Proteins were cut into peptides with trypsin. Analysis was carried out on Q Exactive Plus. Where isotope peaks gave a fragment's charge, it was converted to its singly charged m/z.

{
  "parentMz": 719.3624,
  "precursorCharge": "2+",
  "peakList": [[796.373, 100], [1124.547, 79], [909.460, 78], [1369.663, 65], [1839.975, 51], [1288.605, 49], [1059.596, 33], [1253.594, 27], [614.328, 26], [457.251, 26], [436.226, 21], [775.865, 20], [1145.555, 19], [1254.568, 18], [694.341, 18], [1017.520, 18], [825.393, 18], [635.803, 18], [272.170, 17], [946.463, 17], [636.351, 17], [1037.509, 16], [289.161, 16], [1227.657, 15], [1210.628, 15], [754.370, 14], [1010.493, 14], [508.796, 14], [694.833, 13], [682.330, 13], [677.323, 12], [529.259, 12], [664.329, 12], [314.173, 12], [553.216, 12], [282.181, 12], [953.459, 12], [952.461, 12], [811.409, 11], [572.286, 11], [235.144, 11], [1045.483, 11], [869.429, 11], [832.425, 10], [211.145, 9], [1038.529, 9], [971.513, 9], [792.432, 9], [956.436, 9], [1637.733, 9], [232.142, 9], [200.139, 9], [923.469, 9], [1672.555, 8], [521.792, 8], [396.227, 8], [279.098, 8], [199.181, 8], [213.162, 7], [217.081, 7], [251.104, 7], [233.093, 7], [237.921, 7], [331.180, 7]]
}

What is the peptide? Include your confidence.
#1 ALESQIC[Carbamidomethyl]SLFGGR [99%]

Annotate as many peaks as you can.
232.142 y2+
289.161 y3+
314.173 b3+
436.226 y4+
529.259 b5+
636.351 y6+
796.373 y7+
909.460 y8+
1037.509 y9+
1124.547 y10+
1253.594 y11+

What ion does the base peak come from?
Identity of m/z 796.373: y7+ - the last 7 residues (CSLFGGR), charge 1+.